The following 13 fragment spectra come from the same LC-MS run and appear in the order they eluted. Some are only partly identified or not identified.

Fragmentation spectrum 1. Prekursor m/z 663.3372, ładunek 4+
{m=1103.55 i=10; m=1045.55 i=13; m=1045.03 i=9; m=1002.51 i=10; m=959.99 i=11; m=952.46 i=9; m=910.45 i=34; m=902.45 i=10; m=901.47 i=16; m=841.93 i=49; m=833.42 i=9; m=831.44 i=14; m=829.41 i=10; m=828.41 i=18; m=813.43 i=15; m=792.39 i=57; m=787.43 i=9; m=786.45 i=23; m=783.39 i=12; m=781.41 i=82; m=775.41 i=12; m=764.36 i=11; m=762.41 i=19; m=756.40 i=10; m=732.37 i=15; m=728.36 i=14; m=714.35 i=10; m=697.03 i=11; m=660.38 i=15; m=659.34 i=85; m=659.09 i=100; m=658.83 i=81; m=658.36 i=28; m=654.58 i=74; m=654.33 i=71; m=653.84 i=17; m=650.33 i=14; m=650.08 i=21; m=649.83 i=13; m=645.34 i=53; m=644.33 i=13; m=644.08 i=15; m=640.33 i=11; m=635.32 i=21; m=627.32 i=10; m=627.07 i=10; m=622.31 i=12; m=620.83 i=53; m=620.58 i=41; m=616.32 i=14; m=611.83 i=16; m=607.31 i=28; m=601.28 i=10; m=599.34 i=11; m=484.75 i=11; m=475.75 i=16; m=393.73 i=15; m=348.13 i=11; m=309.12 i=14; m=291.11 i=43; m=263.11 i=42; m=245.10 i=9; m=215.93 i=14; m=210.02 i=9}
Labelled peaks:
m/z 658.36: y5
m/z 786.45: y6
m/z 393.73: y6++
m/z 901.47: y7
m/z 1002.51: y8
m/z 1103.55: y9
m/z 728.36: y12++
m/z 792.39: y14++
m/z 841.93: y15++
m/z 910.45: y16++
m/z 607.31: y16+++
m/z 959.99: y17++
m/z 640.33: y17+++
m/z 1045.03: y19++
m/z 697.03: y19+++
m/z 762.41: y21+++
m/z 781.41: y22+++
m/z 620.58: y23++++
m/z 309.12: b2
m/z 732.37: b7
m/z 831.44: b8
m/z 484.75: b9++
m/z 622.31: b18+++
m/z 783.39: y14-H2O++
m/z 833.42: y15-NH3++
m/z 291.11: b2-H2O
m/z 348.13: b3-H2O
m/z 714.35: b7-H2O
m/z 813.43: b8-H2O
m/z 475.75: b9-H2O++
m/z 658.83: parent-H2O++++
m/z 659.09: parent-NH3++++
m/z 620.83: y23++++ iso1
m/z 659.34: parent-NH3++++ iso1
Peptide call: (ac)-EHGPVGLVHVGAHTNTTDKPREEK (40%); else anything else (60%)
Measured neutral mass: 2649.320 Da

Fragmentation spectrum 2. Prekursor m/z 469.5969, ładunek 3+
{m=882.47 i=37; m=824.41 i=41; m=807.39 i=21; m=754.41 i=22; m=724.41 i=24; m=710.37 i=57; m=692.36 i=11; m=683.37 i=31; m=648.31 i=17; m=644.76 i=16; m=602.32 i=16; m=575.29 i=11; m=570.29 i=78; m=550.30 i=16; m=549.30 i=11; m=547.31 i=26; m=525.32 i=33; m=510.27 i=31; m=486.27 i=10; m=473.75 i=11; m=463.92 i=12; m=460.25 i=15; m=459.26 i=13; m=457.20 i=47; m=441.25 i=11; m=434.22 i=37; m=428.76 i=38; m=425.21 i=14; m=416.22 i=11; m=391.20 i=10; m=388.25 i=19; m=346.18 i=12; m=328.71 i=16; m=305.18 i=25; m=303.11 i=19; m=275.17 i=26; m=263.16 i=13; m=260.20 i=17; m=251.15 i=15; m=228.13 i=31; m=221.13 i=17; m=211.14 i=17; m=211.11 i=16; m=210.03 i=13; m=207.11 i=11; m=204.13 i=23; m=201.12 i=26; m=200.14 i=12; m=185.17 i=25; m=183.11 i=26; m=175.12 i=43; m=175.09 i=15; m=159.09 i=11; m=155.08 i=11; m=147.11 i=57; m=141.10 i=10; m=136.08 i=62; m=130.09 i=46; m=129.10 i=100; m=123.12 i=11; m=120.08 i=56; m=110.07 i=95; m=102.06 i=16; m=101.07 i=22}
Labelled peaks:
m/z 147.11: y1
m/z 204.13: y2
m/z 275.17: y3
m/z 388.25: y4
m/z 525.32: y5
m/z 263.16: y5++
m/z 724.41: y7
m/z 457.20: b3
m/z 570.29: b4
m/z 683.37: b5
m/z 754.41: b6
m/z 882.47: b7
m/z 510.27: b8++
m/z 602.32: b10++
m/z 129.10: y1-H2O
m/z 130.09: y1-NH3
m/z 463.92: parent-NH3+++
m/z 101.07: imm. Q
m/z 102.06: imm. E
m/z 110.07: imm. H
Peptide call: (ac)-REELLAQHLAGK (65%); else anything else (35%)
Measured neutral mass: 1405.769 Da

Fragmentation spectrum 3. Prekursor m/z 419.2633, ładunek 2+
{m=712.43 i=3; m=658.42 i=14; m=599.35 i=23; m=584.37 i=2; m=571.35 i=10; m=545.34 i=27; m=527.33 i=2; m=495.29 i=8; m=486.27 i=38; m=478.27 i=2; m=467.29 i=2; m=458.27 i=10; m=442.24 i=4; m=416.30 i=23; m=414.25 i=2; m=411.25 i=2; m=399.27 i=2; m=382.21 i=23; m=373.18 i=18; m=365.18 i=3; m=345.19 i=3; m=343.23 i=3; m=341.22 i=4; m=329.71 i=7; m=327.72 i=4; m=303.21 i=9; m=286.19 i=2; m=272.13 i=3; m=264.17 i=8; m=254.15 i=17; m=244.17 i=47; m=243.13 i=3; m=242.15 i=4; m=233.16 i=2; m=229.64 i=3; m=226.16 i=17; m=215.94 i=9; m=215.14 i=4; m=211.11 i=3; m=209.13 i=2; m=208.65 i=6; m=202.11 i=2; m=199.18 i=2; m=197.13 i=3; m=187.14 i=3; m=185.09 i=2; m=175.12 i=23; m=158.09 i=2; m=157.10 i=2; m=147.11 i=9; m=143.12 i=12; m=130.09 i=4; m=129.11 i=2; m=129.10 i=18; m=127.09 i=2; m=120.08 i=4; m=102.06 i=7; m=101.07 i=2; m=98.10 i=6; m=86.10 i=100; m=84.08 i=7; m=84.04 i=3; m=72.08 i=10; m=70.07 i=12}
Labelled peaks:
m/z 147.11: y1
m/z 244.17: y2
m/z 343.23: y3
m/z 584.37: y5
m/z 712.43: y6
m/z 254.15: b2
m/z 382.21: b3
m/z 495.29: b4
m/z 129.10: y1-H2O
m/z 130.09: y1-NH3
m/z 365.18: b3-NH3
m/z 478.27: b4-NH3
m/z 98.10: a1
m/z 226.16: a2
m/z 467.29: a4
m/z 197.13: int(VP)
m/z 242.15: int(QL)
m/z 341.22: int(QLV)
m/z 70.07: imm. P
m/z 72.08: imm. V
m/z 84.04: imm. Q-NH3
m/z 84.08: imm. K-NH3
m/z 86.10: imm. L/I
m/z 101.07: imm. Q
Peptide call: (+26)-VQQLVPK (90%)
Matched intensity: 50%
Taxon: Mus musculus
Measured neutral mass: 836.512 Da

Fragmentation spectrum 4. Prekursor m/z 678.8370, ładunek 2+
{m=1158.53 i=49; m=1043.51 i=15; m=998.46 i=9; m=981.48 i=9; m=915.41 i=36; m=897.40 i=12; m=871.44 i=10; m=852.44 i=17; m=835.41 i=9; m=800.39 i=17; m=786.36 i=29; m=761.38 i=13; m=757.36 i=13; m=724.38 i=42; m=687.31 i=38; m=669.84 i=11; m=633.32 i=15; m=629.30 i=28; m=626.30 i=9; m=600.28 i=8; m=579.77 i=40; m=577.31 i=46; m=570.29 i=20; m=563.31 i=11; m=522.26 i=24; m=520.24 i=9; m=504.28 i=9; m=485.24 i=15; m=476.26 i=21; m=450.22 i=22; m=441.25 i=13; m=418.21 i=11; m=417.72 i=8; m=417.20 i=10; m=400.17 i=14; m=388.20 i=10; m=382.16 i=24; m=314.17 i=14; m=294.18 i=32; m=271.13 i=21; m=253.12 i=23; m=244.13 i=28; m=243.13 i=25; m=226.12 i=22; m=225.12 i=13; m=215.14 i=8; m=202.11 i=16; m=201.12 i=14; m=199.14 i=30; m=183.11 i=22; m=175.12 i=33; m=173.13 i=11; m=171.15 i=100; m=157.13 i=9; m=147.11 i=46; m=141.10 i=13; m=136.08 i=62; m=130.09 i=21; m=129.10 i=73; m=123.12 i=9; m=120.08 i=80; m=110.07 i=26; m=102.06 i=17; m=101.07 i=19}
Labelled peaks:
m/z 147.11: y1
m/z 294.18: y2
m/z 441.25: y3
m/z 570.29: y4
m/z 786.36: y6
m/z 915.41: y7
m/z 1043.51: y8
m/z 522.26: y8++
m/z 1158.53: y9
m/z 579.77: y9++
m/z 629.30: y10++
m/z 199.14: b2
m/z 314.17: b3
m/z 129.10: y1-H2O
m/z 130.09: y1-NH3
m/z 897.40: y7-H2O
m/z 171.15: a2
m/z 669.84: parent-H2O++
m/z 244.13: int(DK)
m/z 102.06: imm. E
m/z 120.08: imm. F
Peptide call: VVDKETDEFFK (99%)
Matched intensity: 48%
Taxon: Mus musculus
Measured neutral mass: 1355.659 Da

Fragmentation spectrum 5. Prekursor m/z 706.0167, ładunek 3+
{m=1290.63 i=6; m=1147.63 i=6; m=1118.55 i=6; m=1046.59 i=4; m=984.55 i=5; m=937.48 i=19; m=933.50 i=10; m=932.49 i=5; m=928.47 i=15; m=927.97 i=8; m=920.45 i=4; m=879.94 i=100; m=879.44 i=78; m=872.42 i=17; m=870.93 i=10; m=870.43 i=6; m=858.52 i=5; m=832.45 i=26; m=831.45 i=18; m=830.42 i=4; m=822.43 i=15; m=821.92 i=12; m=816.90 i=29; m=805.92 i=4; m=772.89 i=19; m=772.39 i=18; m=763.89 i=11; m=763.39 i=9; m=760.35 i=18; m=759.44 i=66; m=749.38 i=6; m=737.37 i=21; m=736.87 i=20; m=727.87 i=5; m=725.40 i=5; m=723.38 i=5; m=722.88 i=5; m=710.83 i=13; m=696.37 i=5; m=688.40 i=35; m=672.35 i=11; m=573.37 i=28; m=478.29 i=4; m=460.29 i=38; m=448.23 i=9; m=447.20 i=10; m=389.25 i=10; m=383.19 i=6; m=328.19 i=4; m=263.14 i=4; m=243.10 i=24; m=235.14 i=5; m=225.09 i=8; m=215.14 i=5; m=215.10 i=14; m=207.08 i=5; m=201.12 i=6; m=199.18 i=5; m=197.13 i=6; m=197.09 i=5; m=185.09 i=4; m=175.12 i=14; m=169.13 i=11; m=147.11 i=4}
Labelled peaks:
m/z 175.12: y1
m/z 448.23: y3
m/z 710.83: y11++
m/z 760.35: y12++
m/z 816.90: y13++
m/z 937.48: y15++
m/z 243.10: b2
m/z 872.42: y14-NH3++
m/z 928.47: y15-H2O++
m/z 225.09: b2-H2O
m/z 215.10: a2
m/z 328.19: a3
Peptide call: (ac)-EAIQLVNTREEVEDLC(cam)R (35%); else anything else (65%)
Measured neutral mass: 2115.028 Da

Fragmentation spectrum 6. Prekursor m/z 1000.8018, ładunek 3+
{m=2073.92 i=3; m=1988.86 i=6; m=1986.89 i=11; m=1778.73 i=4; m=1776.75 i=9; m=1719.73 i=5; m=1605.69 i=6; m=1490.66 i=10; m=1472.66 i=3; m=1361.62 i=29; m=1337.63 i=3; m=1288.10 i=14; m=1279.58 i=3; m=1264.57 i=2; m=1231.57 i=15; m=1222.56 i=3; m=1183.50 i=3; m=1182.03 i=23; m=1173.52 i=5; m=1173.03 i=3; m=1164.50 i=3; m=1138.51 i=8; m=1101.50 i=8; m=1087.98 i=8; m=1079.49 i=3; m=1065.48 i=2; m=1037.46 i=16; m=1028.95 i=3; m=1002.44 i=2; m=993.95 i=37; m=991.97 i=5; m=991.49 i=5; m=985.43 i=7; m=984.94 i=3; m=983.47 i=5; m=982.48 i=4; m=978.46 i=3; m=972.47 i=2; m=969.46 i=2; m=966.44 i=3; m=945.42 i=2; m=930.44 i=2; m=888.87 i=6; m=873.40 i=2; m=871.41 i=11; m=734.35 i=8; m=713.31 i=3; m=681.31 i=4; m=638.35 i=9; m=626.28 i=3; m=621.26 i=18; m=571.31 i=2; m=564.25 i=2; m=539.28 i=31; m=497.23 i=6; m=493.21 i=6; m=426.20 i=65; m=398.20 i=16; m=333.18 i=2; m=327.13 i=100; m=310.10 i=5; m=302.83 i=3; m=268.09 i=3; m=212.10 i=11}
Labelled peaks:
m/z 333.18: y3
m/z 493.21: y4
m/z 564.25: y5
m/z 621.26: y6
m/z 734.35: y7
m/z 871.41: y8
m/z 1101.50: y10
m/z 1264.57: y11
m/z 1361.62: y12
m/z 681.31: y12++
m/z 1490.66: y13
m/z 1605.69: y14
m/z 1719.73: y15
m/z 1776.75: y16
m/z 888.87: y16++
m/z 945.42: y17++
m/z 1986.89: y18
m/z 993.95: y18++
m/z 2073.92: y19
m/z 1037.46: y19++
m/z 1087.98: y20++
m/z 1138.51: y21++
m/z 1182.03: y22++
m/z 1231.57: y23++
m/z 1288.10: y24++
m/z 1337.63: y25++
m/z 212.10: b2
m/z 327.13: b3
m/z 426.20: b4
m/z 539.28: b5
m/z 638.35: b6
m/z 1472.66: y13-H2O
m/z 984.94: y18-H2O++
m/z 985.43: y18-NH3++
m/z 1028.95: y19-NH3++
m/z 1173.03: y22-H2O++
m/z 1173.52: y22-NH3++
m/z 1222.56: y23-H2O++
m/z 1279.58: y24-NH3++
m/z 310.10: b3-NH3
m/z 398.20: a4
m/z 497.23: int(PLGND)
m/z 626.28: int(PLGNDE)
Peptide call: (+26)-NADVLVSTTSPLGNDEPYTEHIGAC(cam)GEK (90%)
Matched intensity: 89%
Taxon: Mus musculus
Measured neutral mass: 2999.384 Da

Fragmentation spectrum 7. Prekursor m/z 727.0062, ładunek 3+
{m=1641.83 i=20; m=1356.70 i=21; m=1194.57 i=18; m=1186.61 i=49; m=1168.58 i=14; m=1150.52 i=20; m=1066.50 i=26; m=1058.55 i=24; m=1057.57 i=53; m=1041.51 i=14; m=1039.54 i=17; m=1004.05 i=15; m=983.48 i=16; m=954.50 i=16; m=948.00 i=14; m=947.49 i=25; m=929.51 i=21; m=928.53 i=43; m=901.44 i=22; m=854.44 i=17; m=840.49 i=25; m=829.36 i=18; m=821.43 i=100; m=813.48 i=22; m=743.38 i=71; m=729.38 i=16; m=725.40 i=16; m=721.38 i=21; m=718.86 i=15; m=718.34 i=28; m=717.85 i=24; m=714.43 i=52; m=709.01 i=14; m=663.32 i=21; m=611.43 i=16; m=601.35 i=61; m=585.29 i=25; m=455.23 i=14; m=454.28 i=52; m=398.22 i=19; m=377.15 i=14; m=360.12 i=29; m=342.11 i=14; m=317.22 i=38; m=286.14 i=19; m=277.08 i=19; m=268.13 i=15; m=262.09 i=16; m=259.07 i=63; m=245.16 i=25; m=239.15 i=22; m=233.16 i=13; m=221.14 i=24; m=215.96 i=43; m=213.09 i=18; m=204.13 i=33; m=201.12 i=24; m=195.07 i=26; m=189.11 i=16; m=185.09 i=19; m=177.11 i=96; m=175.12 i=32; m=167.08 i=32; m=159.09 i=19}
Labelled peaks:
m/z 204.13: y2
m/z 317.22: y3
m/z 454.28: y4
m/z 601.35: y5
m/z 714.43: y6
m/z 813.48: y7
m/z 928.53: y8
m/z 1057.57: y9
m/z 1186.61: y10
m/z 1356.70: y12
m/z 729.38: y13++
m/z 1641.83: y15
m/z 821.43: y15++
m/z 901.44: y16++
m/z 277.08: b2
m/z 1039.54: y9-H2O
m/z 1168.58: y10-H2O
m/z 585.29: y10-NH3++
m/z 213.09: b2-CH4SO
m/z 259.07: b2-H2O
m/z 360.12: b3-H2O
m/z 167.08: int(PS-H2O)
m/z 185.09: int(PS)
m/z 262.09: int(TC(cam))
m/z 268.13: int(PST-H2O)
m/z 286.14: int(PST)
m/z 398.22: int(LFH)
Peptide call: (ac)-SM(ox)TC(cam)PSTGLEEDVLFHIGK (90%)
Matched intensity: 50%
Taxon: Mus musculus
Measured neutral mass: 2177.997 Da

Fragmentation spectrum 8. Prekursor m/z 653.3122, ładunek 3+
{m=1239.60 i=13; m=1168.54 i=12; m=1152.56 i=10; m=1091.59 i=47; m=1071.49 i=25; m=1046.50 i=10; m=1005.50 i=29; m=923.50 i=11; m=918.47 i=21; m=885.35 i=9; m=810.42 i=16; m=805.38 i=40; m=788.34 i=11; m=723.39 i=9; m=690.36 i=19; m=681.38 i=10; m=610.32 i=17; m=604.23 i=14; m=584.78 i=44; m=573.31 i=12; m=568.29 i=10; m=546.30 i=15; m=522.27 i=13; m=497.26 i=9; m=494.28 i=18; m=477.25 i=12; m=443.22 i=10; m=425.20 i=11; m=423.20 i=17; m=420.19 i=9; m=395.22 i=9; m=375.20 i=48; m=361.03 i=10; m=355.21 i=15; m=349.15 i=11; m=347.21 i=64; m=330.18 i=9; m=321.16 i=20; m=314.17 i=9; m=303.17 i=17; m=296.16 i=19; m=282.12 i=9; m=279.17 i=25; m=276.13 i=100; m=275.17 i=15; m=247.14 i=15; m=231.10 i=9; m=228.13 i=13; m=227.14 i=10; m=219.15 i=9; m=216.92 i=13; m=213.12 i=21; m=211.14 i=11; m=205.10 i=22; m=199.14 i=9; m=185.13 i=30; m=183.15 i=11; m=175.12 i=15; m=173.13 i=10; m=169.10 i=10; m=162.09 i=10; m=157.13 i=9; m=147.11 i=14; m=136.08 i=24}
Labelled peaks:
m/z 147.11: y1
m/z 355.21: y3
m/z 690.36: y6
m/z 805.38: y7
m/z 918.47: y8
m/z 1005.50: y9
m/z 1152.56: y10
m/z 1239.60: y11
m/z 213.12: b2
m/z 314.17: b3
m/z 296.16: b3-H2O
m/z 425.20: b4-H2O
m/z 185.13: a2
Peptide call: (ac)-VATEFESFSLDSTFHAK (85%); else anything else (15%)
Matched intensity: 22%
Taxon: Mus musculus
Measured neutral mass: 1956.915 Da

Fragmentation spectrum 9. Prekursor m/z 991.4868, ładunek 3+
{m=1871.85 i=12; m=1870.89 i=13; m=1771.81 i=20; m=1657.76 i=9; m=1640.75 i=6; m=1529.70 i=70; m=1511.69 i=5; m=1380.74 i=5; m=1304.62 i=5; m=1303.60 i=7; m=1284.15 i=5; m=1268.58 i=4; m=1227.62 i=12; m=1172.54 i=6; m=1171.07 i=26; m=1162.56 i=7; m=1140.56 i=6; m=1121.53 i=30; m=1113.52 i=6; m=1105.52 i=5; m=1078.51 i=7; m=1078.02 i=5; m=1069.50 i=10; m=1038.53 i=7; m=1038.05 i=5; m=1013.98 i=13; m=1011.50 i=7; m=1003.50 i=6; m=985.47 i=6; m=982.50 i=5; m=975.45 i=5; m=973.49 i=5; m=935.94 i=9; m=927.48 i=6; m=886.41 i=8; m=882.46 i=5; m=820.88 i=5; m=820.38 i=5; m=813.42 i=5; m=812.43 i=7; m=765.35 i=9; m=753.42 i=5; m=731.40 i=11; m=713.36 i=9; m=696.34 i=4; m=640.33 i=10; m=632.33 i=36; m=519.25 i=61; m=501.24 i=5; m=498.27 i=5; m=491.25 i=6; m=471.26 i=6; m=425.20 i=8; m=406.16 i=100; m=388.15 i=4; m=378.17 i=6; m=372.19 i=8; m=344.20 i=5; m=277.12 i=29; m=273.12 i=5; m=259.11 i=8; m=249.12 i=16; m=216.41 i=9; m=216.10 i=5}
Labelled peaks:
m/z 425.20: y3
m/z 640.33: y5
m/z 753.42: y6
m/z 882.46: y7
m/z 1011.50: y8
m/z 1140.56: y9
m/z 1303.60: y10
m/z 1529.70: y12
m/z 765.35: y12++
m/z 1657.76: y13
m/z 1771.81: y14
m/z 886.41: y14++
m/z 1870.89: y15
m/z 935.94: y15++
m/z 985.47: y16++
m/z 1013.98: y17++
m/z 1078.02: y18++
m/z 1121.53: y19++
m/z 1171.07: y20++
m/z 1227.62: y21++
m/z 1284.15: y22++
m/z 277.12: b2
m/z 406.16: b3
m/z 519.25: b4
m/z 632.33: b5
m/z 731.40: b6
m/z 1003.50: b9
m/z 1511.69: y12-H2O
m/z 1640.75: y13-NH3
m/z 820.38: y13-H2O++
m/z 820.88: y13-NH3++
m/z 1069.50: y18-NH3++
m/z 1162.56: y20-NH3++
m/z 259.11: b2-H2O
m/z 388.15: b3-H2O
m/z 501.24: b4-H2O
m/z 249.12: a2
m/z 378.17: a3
m/z 491.25: a4
m/z 216.10: int(SQ)
m/z 273.12: int(SQG)
m/z 372.19: int(VSQG)
Peptide call: (ac)-YAELLVSQGVVNQPEYEEEISKYDK (85%); else anything else (15%)
Matched intensity: 83%
Taxon: Mus musculus
Measured neutral mass: 2971.439 Da

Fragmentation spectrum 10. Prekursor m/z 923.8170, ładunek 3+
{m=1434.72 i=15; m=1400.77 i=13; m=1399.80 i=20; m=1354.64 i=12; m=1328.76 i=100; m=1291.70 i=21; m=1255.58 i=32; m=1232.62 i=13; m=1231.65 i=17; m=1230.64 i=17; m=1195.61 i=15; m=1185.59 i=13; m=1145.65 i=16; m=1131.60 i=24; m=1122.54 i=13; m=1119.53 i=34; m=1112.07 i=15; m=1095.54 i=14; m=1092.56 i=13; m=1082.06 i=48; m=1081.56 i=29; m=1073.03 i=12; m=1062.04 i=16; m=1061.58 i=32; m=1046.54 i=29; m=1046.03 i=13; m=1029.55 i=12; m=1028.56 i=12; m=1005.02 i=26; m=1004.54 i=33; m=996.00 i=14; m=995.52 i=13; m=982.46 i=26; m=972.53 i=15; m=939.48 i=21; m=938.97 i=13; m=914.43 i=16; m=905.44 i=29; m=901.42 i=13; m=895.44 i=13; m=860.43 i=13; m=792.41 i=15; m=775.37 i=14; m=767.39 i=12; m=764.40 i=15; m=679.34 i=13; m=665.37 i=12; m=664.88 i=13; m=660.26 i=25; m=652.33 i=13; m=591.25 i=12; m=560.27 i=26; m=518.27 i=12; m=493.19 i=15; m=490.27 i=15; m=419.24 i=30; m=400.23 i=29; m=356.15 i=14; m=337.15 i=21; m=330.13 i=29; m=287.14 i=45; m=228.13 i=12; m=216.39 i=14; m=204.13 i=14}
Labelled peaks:
m/z 1028.56: y9
m/z 1004.54: y19++
m/z 1112.07: y22++
m/z 287.14: b2
m/z 400.23: b3
m/z 1185.59: b11
m/z 972.53: y19-CH4SO++
m/z 995.52: y19-H2O++
m/z 996.00: y19-NH3++
m/z 1232.62: b24-H2O++
Peptide call: (ac)-IMLFTGGPPTQGPGM(ox)VVGDELKTPIR (30%); else (ac)-IMLFTGGPPTQGP(ox)GMVVGDELKTPIR (5%); else anything else (65%)
The doubt is over which residue is modified.
Measured neutral mass: 2768.429 Da

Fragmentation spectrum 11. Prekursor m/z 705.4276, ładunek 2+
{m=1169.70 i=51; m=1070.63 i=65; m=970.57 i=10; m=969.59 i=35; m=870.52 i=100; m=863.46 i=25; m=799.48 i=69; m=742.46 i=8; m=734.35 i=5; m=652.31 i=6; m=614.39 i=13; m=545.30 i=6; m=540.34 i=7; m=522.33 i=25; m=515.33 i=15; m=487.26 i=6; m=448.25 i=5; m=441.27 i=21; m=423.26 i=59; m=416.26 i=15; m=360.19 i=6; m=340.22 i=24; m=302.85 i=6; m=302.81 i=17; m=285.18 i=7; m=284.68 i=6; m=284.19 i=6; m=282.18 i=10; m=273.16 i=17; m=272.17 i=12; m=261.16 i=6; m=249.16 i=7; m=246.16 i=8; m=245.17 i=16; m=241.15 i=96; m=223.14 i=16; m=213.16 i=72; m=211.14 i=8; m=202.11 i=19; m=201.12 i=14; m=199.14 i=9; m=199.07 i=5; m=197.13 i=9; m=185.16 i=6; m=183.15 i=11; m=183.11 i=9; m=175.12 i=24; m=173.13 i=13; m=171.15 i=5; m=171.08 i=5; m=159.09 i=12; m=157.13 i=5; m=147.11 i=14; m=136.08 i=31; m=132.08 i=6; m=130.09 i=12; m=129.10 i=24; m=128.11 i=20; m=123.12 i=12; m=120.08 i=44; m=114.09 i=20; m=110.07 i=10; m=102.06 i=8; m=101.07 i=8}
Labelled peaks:
m/z 175.12: y1
m/z 246.16: y2
m/z 416.26: y4
m/z 515.33: y5
m/z 614.39: y6
m/z 742.46: y7
m/z 799.48: y8
m/z 870.52: y9
m/z 969.59: y10
m/z 1070.63: y11
m/z 1169.70: y12
m/z 241.15: b2
m/z 340.22: b3
m/z 441.27: b4
m/z 540.34: b5
m/z 223.14: b2-H2O
m/z 423.26: b4-H2O
m/z 522.33: b5-H2O
m/z 114.09: a1
m/z 213.16: a2
m/z 171.15: int(VV-CO)
m/z 173.13: int(VT-CO)
m/z 183.11: int(VT-H2O)
m/z 199.14: int(VV)
m/z 201.12: int(VT)
m/z 101.07: imm. Q
Peptide call: (ac)-VVVTVAGQVVGLAR (85%); else anything else (15%)
Matched intensity: 64%
Taxon: Mus musculus
Measured neutral mass: 1408.841 Da

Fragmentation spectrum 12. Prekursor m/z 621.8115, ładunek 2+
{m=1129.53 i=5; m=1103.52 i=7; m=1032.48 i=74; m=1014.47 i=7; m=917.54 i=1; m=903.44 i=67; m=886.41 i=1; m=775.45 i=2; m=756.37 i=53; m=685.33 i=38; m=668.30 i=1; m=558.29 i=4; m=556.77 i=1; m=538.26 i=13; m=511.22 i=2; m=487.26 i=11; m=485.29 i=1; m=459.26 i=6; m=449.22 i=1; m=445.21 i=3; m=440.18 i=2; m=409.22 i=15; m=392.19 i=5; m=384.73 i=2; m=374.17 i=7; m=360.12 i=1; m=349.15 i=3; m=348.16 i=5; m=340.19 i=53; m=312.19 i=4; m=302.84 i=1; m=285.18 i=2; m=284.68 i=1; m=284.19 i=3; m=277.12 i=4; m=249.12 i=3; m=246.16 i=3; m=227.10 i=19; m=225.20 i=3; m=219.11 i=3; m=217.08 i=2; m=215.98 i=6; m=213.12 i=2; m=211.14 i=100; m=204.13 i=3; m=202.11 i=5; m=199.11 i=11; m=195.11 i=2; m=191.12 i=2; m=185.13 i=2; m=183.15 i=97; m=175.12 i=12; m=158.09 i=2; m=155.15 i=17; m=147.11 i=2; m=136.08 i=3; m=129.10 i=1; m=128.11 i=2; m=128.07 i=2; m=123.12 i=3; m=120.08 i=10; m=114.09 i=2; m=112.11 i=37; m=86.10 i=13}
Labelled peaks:
m/z 175.12: y1
m/z 246.16: y2
m/z 409.22: y3
m/z 538.26: y4
m/z 685.33: y5
m/z 756.37: y6
m/z 903.44: y7
m/z 1032.48: y8
m/z 1103.52: y9
m/z 211.14: b2
m/z 340.19: b3
m/z 487.26: b4
m/z 558.29: b5
m/z 158.09: y1-NH3
m/z 392.19: y3-NH3
m/z 668.30: y5-NH3
m/z 886.41: y7-NH3
m/z 1014.47: y8-H2O
m/z 112.11: a1
m/z 183.15: a2
m/z 312.19: a3
m/z 459.26: a4
m/z 191.12: int(FA-CO)
m/z 219.11: int(FA)
m/z 249.12: int(EF-CO)
m/z 277.12: int(EF)
m/z 348.16: int(AEF)
m/z 440.18: int(FEY)
m/z 511.22: int(AFEY)
m/z 86.10: imm. L/I
m/z 120.08: imm. F
m/z 136.08: imm. Y
Peptide call: (+26)-IAEFAFEYAR (85%); else anything else (15%)
Matched intensity: 85%
Taxon: Mus musculus
Measured neutral mass: 1241.608 Da

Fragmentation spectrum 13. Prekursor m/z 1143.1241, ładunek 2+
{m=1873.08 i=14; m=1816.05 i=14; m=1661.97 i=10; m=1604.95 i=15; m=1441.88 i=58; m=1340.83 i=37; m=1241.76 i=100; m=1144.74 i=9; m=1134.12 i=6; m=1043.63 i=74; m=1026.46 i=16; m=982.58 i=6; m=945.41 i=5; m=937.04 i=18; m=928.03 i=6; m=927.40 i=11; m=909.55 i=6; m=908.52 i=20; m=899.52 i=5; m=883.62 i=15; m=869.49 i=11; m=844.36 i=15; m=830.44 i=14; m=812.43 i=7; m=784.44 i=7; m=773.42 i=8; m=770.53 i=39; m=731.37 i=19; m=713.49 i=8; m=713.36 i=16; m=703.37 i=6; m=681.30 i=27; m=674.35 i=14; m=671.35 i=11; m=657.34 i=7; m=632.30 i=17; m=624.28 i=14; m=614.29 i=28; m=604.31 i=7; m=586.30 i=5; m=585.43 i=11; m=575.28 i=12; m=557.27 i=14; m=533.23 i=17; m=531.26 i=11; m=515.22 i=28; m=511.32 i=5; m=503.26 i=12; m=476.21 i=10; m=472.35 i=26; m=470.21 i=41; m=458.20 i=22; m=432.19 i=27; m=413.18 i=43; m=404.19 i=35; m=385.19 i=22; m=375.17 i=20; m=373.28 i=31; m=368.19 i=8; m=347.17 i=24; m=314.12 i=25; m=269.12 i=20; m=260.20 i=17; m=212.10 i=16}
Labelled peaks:
m/z 260.20: y2
m/z 373.28: y3
m/z 472.35: y4
m/z 585.43: y5
m/z 713.49: y6
m/z 1043.63: y9
m/z 1241.76: y11
m/z 1340.83: y12
m/z 1441.88: y13
m/z 1604.95: y14
m/z 1661.97: y15
m/z 1816.05: y17
m/z 908.52: y17++
m/z 1873.08: y18
m/z 937.04: y18++
m/z 314.12: b3
m/z 413.18: b4
m/z 470.21: b5
m/z 624.28: b7
m/z 681.30: b8
m/z 844.36: b9
m/z 945.41: b10
m/z 899.52: y17-H2O++
m/z 928.03: y18-H2O++
m/z 927.40: b10-H2O
m/z 385.19: a4
m/z 1134.12: parent-H2O++
m/z 212.10: int(GPG)
m/z 269.12: int(GPGG)
m/z 375.17: int(PGGY)
m/z 476.21: int(PGGYT)
m/z 575.28: int(PGGYTV)
Peptide call: C(pyrocam)VAVGPGGYTVVVC(cam)IGQIVLLK (70%); else anything else (30%)
Measured neutral mass: 2284.234 Da

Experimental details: Biological source: Mus musculus. Sample conditions: strain: C57BL/6; material: jejunum enterocytes. The peptides result from digestion with trypsin. Spectra were acquired by HCD fragmentation.